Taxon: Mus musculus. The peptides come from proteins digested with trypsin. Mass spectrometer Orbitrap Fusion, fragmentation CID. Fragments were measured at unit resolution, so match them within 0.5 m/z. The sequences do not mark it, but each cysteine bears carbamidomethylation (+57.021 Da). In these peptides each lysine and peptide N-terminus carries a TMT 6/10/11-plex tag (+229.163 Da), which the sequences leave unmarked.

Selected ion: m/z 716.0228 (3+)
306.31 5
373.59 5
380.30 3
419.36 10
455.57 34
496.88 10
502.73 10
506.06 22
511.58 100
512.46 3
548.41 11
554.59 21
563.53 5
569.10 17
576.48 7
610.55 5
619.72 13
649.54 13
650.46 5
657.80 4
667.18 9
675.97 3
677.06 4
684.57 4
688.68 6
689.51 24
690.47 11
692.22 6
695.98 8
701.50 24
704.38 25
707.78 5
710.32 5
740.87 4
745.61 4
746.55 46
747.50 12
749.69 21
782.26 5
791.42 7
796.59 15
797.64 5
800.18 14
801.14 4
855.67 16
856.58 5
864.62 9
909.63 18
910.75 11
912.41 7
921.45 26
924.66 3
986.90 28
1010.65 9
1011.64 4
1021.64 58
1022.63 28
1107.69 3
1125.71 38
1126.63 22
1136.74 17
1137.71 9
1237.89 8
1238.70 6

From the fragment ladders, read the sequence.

Neutral mass 2145.047 Da (precursor m/z 716.0228, 3+).

For the y series, read from the C-terminus and start from water plus a proton (19.018):
y2 306.31: +287.29 = a gap that fits M + R, or T + W (order open)
y3 419.36: +113.05 = L/I
y4 548.41: +129.05 = E
y5 649.54: +101.13 = T
y6 796.59: +147.05 = F
y7 924.66: +128.07 = Q
y8 1021.64: +96.98 = P
y9 1136.74: +115.10 = D
Difference between MH+ and the last y ion: 1009.31 = a gap, left open

b series, N-terminal residue first, counted from a proton (1.007):
b(n) 576.48: +575.47 = a gap that fits C(+57.02) + W, after taking off the terminal +229.16 (order open)
b(n) 689.51: +113.03 = L/I
b(n) 746.55: +57.04 = G
b(n) 909.63: +163.08 = Y
b(n) 1010.65: +101.02 = T
b(n) 1125.71: +115.06 = D

These singly charged ions give only part of the sequence: [575.47 Da]LGYTDPQFTEL[287.29 Da]. L stands for leucine or isoleucine, which have the same mass.

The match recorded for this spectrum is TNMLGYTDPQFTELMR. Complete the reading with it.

(tmt)-TNM weighs 575.294, for the gap of 575.47.
MR weighs 287.142, for the gap of 287.29.
Whole peptide: calculated 2145.044 Da, measured 2145.047.

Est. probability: 0.99
Assignments: 306.31 is y2, 419.36 is y3, 548.41 is y4, 649.54 is y5, 796.59 is y6, 924.66 is y7, 1021.64 is y8, 511.58 is y8^2, 1136.74 is y9, 569.10 is y9^2, 619.72 is y10^2, 576.48 is b3, 689.51 is b4, 746.55 is b5, 909.63 is b6, 455.57 is b6^2, 1010.65 is b7, 506.06 is b7^2, 1125.71 is b8, 563.53 is b8^2, 675.97 is b10^2, 749.69 is b11^2, 800.18 is b12^2, 864.62 is b13^2, 921.45 is b14^2, 986.90 is b15^2, 610.55 is y10-H2O^2, 1107.69 is b8-H2O, 554.59 is b8-H2O^2, 667.18 is b10-H2O^2, 855.67 is b13-H2O^2, 650.46 is y5 13C, 690.47 is b4 13C, 747.50 is b5 13C, 797.64 is y6 13C, 910.75 is b6 13C, 1011.64 is b7 13C, 1022.63 is y8 13C, 1126.63 is b8 13C, 1137.71 is y9 13C